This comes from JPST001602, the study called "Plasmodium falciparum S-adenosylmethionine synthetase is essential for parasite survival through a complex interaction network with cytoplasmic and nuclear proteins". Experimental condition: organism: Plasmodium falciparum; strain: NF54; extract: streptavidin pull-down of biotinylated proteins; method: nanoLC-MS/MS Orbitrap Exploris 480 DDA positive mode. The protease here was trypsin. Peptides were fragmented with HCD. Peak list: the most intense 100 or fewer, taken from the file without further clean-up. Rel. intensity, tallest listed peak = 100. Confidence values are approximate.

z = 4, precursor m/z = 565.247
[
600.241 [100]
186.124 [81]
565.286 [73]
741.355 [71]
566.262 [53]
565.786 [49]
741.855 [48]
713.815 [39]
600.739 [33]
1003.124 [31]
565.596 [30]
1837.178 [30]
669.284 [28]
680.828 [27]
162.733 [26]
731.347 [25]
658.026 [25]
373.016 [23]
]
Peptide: RPDNADYHDDLNPENEDTK (60%)
Measured neutral mass: 2256.959 Da
Ions assigned: 669.284 b6 | 600.241 b10^2 | 713.815 b12^2 | 600.739 b10^2 13C